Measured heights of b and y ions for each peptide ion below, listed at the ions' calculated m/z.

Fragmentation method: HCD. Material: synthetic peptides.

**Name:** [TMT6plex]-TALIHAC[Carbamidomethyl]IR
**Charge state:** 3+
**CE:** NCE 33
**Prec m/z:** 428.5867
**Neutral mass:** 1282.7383
MZ=769.414|INT=5 <y(6)+>;
MZ=656.330|INT=43 <y(5)+>;
MZ=628.423|INT=49 <b(4)+>;
MZ=519.271|INT=91 <y(4)+>;
MZ=515.339|INT=100 <b(3)+>;
MZ=498.779|INT=4 <b(7)++>;
MZ=448.234|INT=22 <y(3)+>;
MZ=418.763|INT=4 <b(6)++>;
MZ=402.255|INT=47 <b(2)+>;
MZ=385.211|INT=3 <y(6)++>;
MZ=383.245|INT=13 <b(5)++>;
MZ=331.218|INT=5 <b(1)+>;
MZ=328.668|INT=56 <y(5)++>;
MZ=288.203|INT=4 <y(2)+>;
MZ=175.119|INT=11 <y(1)+>

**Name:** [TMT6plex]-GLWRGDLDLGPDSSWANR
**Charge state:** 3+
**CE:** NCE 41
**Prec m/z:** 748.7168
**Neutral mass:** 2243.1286
MZ=1330.639|INT=4 <y(12)+>;
MZ=1217.555|INT=4 <y(11)+>;
MZ=1142.616|INT=10 <b(8)+>;
MZ=1102.528|INT=30 <y(10)+>;
MZ=1035.516|INT=6 <b(17)++>;
MZ=989.444|INT=22 <y(9)+>;
MZ=942.976|INT=3 <b(15)++>;
MZ=932.422|INT=13 <y(8)+>;
MZ=914.505|INT=8 <b(6)+>;
MZ=849.936|INT=7 <b(14)++>;
MZ=835.369|INT=15 <y(7)+>;
MZ=806.420|INT=9 <b(13)++>;
MZ=762.904|INT=34 <b(12)++>;
MZ=720.342|INT=74 <y(6)+>;
MZ=656.864|INT=20 <b(10)++>;
MZ=633.310|INT=12 <y(5)+>;
MZ=628.353|INT=8 <b(9)++>;
MZ=586.355|INT=17 <b(3)+>;
MZ=571.811|INT=100 <b(8)++>;
MZ=546.278|INT=11 <y(4)+>;
MZ=514.298|INT=5 <b(7)++>;
MZ=457.756|INT=65 <b(6)++>;
MZ=400.276|INT=30 <b(2)+>;
MZ=371.732|INT=7 <b(4)++>;
MZ=360.199|INT=14 <y(3)+>;
MZ=289.162|INT=7 <y(2)+>;
MZ=287.192|INT=10 <b(1)+>;
MZ=175.119|INT=42 <y(1)+>

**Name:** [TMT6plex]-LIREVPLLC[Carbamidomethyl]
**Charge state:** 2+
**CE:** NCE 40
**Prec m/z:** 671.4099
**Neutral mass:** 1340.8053
MZ=1163.771|INT=15 <b(8)+>;
MZ=1050.687|INT=50 <b(7)+>;
MZ=999.566|INT=12 <y(8)+>;
MZ=886.482|INT=8 <y(7)+>;
MZ=840.550|INT=28 <b(5)+>;
MZ=741.482|INT=17 <b(4)+>;
MZ=601.338|INT=14 <y(5)+>;
MZ=582.389|INT=82 <b(8)++>;
MZ=525.847|INT=98 <b(7)++>;
MZ=502.269|INT=33 <y(4)+>;
MZ=469.305|INT=54 <b(6)++>;
MZ=456.338|INT=16 <b(2)+>;
MZ=420.779|INT=25 <b(5)++>;
MZ=371.245|INT=30 <b(4)++>;
MZ=343.254|INT=27 <b(1)+>;
MZ=292.133|INT=60 <y(2)+>;
MZ=179.048|INT=100 <y(1)+>

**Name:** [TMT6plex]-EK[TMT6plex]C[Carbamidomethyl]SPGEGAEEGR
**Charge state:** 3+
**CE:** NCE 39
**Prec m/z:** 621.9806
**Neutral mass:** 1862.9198
MZ=1148.464|INT=16 <y(11)+>;
MZ=988.433|INT=25 <y(10)+>;
MZ=901.401|INT=66 <y(9)+>;
MZ=845.411|INT=20 <b(12)++>;
MZ=816.901|INT=13 <b(11)++>;
MZ=804.348|INT=21 <y(8)+>;
MZ=753.364|INT=29 <y(12)++>;
MZ=752.379|INT=33 <b(10)++>;
MZ=747.327|INT=7 <y(7)+>;
MZ=687.858|INT=41 <b(9)++>;
MZ=652.339|INT=75 <b(8)++>;
MZ=623.829|INT=34 <b(7)++>;
MZ=618.284|INT=53 <y(6)+>;
MZ=561.263|INT=8 <y(5)+>;
MZ=559.307|INT=26 <b(6)++>;
MZ=482.270|INT=42 <b(4)++>;
MZ=438.754|INT=34 <b(3)++>;
MZ=361.183|INT=41 <y(3)+>;
MZ=359.213|INT=21 <b(1)+>;
MZ=358.739|INT=14 <b(2)++>;
MZ=232.140|INT=80 <y(2)+>;
MZ=181.095|INT=9 <y(3)++>;
MZ=175.119|INT=100 <y(1)+>

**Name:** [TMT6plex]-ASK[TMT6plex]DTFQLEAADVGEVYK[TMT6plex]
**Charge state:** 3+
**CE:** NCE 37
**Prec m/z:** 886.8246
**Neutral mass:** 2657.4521
MZ=1550.826|INT=1 <y(12)+>;
MZ=1478.826|INT=1 <b(9)+>;
MZ=1422.768|INT=2 <y(11)+>;
MZ=1349.783|INT=2 <b(8)+>;
MZ=1309.684|INT=5 <y(10)+>;
MZ=1236.699|INT=4 <b(7)+>;
MZ=1180.641|INT=8 <y(9)+>;
MZ=1109.604|INT=10 <y(8)+>;
MZ=1108.640|INT=3 <b(6)+>;
MZ=1038.567|INT=12 <y(7)+>;
MZ=1011.033|INT=4 <b(15)++>;
MZ=961.572|INT=3 <b(5)+>;
MZ=923.540|INT=21 <y(6)+>;
MZ=918.001|INT=5 <b(13)++>;
MZ=868.467|INT=49 <b(12)++>;
MZ=860.524|INT=8 <b(4)+>;
MZ=824.472|INT=49 <y(5)+>;
MZ=810.953|INT=11 <b(11)++>;
MZ=775.435|INT=33 <b(10)++>;
MZ=767.450|INT=11 <y(4)+>;
MZ=745.497|INT=2 <b(3)+>;
MZ=739.916|INT=72 <b(9)++>;
MZ=675.395|INT=42 <b(8)++>;
MZ=638.407|INT=28 <y(3)+>;
MZ=618.853|INT=100 <b(7)++>;
MZ=554.824|INT=25 <b(6)++>;
MZ=539.339|INT=55 <y(2)+>;
MZ=481.290|INT=14 <b(5)++>;
MZ=430.766|INT=62 <b(4)++>;
MZ=388.239|INT=3 <b(2)+>;
MZ=376.276|INT=48 <y(1)+>;
MZ=373.252|INT=3 <b(3)++>;
MZ=301.207|INT=9 <b(1)+>

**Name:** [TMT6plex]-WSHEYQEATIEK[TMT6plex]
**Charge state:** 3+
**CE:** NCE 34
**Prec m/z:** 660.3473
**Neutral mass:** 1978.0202
MZ=1260.585|INT=2 <b(8)+>;
MZ=1210.652|INT=3 <y(8)+>;
MZ=1189.548|INT=3 <b(7)+>;
MZ=1060.505|INT=4 <b(6)+>;
MZ=1047.588|INT=6 <y(7)+>;
MZ=932.446|INT=20 <b(5)+>;
MZ=919.530|INT=24 <y(6)+>;
MZ=790.487|INT=38 <y(5)+>;
MZ=769.383|INT=42 <b(4)+>;
MZ=719.450|INT=65 <y(4)+>;
MZ=681.320|INT=6 <b(9)++>;
MZ=640.340|INT=30 <b(3)+>;
MZ=630.796|INT=38 <b(8)++>;
MZ=618.402|INT=53 <y(3)+>;
MZ=595.277|INT=71 <b(7)++>;
MZ=530.756|INT=74 <b(6)++>;
MZ=505.318|INT=100 <y(2)+>;
MZ=503.282|INT=14 <b(2)+>;
MZ=466.727|INT=52 <b(5)++>;
MZ=416.250|INT=5 <b(1)+>;
MZ=385.195|INT=99 <b(4)++>;
MZ=376.276|INT=50 <y(1)+>;
MZ=320.674|INT=35 <b(3)++>;
MZ=309.705|INT=2 <y(3)++>

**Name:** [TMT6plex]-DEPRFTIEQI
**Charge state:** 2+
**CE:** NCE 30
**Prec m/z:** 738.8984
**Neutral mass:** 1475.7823
MZ=1217.636|INT=7 <b(8)+>;
MZ=1132.600|INT=21 <y(9)+>;
MZ=1088.594|INT=7 <b(7)+>;
MZ=1003.557|INT=69 <y(8)+>;
MZ=750.403|INT=3 <y(6)+>;
MZ=727.394|INT=5 <b(4)+>;
MZ=673.351|INT=94 <b(9)++>;
MZ=609.322|INT=96 <b(8)++>;
MZ=544.801|INT=9 <b(7)++>;
MZ=488.258|INT=5 <b(6)++>;
MZ=474.240|INT=100 <b(2)+>;
MZ=437.735|INT=5 <b(5)++>;
MZ=389.203|INT=3 <y(3)+>;
MZ=345.197|INT=57 <b(1)+>;
MZ=260.160|INT=11 <y(2)+>;
MZ=132.102|INT=6 <y(1)+>

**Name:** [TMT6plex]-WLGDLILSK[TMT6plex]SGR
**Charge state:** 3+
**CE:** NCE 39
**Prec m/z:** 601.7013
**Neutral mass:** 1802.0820
MZ=927.550|INT=9 <b(6)+>;
MZ=876.546|INT=9 <y(6)+>;
MZ=814.992|INT=11 <b(11)++>;
MZ=814.466|INT=26 <b(5)+>;
MZ=786.482|INT=3 <b(10)++>;
MZ=763.462|INT=9 <y(5)+>;
MZ=701.382|INT=57 <b(4)+>;
MZ=694.427|INT=20 <y(11)++>;
MZ=676.430|INT=3 <y(4)+>;
MZ=637.885|INT=11 <y(10)++>;
MZ=586.355|INT=3 <b(3)+>;
MZ=551.861|INT=100 <y(8)++>;
MZ=529.334|INT=9 <b(2)+>;
MZ=495.319|INT=6 <y(7)++>;
MZ=438.777|INT=9 <y(6)++>;
MZ=416.250|INT=17 <b(1)+>;
MZ=175.119|INT=9 <y(1)+>

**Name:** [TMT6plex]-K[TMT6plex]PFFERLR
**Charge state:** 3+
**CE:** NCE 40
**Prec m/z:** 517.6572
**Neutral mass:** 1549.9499
MZ=1107.660|INT=10 <b(5)+>;
MZ=964.536|INT=73 <y(7)+>;
MZ=867.484|INT=7 <y(6)+>;
MZ=720.415|INT=8 <y(5)+>;
MZ=632.384|INT=15 <b(6)++>;
MZ=587.428|INT=38 <b(1)+>;
MZ=573.347|INT=6 <y(4)+>;
MZ=554.334|INT=46 <b(5)++>;
MZ=489.812|INT=22 <b(4)++>;
MZ=482.772|INT=40 <y(7)++>;
MZ=444.304|INT=17 <y(3)+>;
MZ=416.278|INT=30 <b(3)++>;
MZ=360.711|INT=3 <y(5)++>;
MZ=342.744|INT=7 <b(2)++>;
MZ=294.218|INT=100 <b(1)++>;
MZ=288.203|INT=33 <y(2)+>;
MZ=222.656|INT=17 <y(3)++>;
MZ=175.119|INT=100 <y(1)+>

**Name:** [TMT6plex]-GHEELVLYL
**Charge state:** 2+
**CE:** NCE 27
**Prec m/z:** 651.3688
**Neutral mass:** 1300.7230
MZ=1007.572|INT=11 <b(7)+>;
MZ=894.488|INT=12 <b(6)+>;
MZ=795.420|INT=5 <b(5)+>;
MZ=682.336|INT=2 <b(4)+>;
MZ=585.821|INT=5 <b(8)++>;
MZ=504.290|INT=48 <b(7)++>;
MZ=447.748|INT=100 <b(6)++>;
MZ=408.249|INT=4 <y(3)+>;
MZ=398.214|INT=54 <b(5)++>;
MZ=341.672|INT=6 <b(4)++>;
MZ=295.165|INT=20 <y(2)+>

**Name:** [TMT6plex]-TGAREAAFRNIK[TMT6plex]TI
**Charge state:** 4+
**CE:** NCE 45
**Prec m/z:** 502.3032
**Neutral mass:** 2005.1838
MZ=1033.563|INT=6 <b(8)+>;
MZ=886.494|INT=4 <b(7)+>;
MZ=817.534|INT=12 <y(5)+>;
MZ=815.457|INT=3 <b(6)+>;
MZ=708.899|INT=31 <b(11)++>;
MZ=703.492|INT=11 <y(4)+>;
MZ=696.414|INT=25 <y(10)++>;
MZ=631.893|INT=35 <y(9)++>;
MZ=596.374|INT=32 <y(8)++>;
MZ=595.336|INT=8 <b(9)++>;
MZ=590.407|INT=61 <y(3)+>;
MZ=560.856|INT=12 <y(7)++>;
MZ=559.332|INT=19 <y(13)+++>;
MZ=540.325|INT=10 <y(12)+++>;
MZ=517.285|INT=40 <b(8)++>;
MZ=472.935|INT=5 <b(11)+++>;
MZ=459.276|INT=78 <b(3)+>;
MZ=443.751|INT=86 <b(7)++>;
MZ=435.240|INT=19 <b(10)+++>;
MZ=408.232|INT=26 <b(6)++>;
MZ=397.226|INT=24 <b(9)+++>;
MZ=388.239|INT=100 <b(2)+>;
MZ=372.714|INT=25 <b(5)++>;
MZ=331.218|INT=31 <b(1)+>;
MZ=308.192|INT=55 <b(4)++>;
MZ=233.150|INT=34 <y(2)+>;
MZ=132.102|INT=22 <y(1)+>